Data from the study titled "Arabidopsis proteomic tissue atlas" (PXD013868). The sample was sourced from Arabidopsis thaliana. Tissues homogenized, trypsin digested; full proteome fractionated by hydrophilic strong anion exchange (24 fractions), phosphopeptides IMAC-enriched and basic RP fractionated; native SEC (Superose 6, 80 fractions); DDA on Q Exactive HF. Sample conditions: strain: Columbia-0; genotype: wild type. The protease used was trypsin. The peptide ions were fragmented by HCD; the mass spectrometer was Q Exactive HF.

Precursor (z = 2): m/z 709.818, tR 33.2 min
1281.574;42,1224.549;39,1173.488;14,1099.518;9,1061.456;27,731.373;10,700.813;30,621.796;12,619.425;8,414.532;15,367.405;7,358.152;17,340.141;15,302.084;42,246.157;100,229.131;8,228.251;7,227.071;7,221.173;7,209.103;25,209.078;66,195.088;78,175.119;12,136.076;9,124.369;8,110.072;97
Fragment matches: y2 = 246.157; imm H = 110.072; b2 = 195.088; y11 = 1281.574; y10 = 1224.549; p-H2O++ = 700.813; b3 = 358.152; b3-H2O = 340.141; b10 = 1173.488; y1 = 175.119; y6 = 731.373; imm Y = 136.076; y2-NH3 = 229.131
Best candidate: HGYTNDELQDAR
Confidence: high
Competing matches: nothing close
Modified residues: none | Chemical formula: C58H87N19O23 | Theoretical neutral mass: 1417.6222 Da | Cleavages seen: 6 of 11 | Measured neutral mass: 1417.621 Da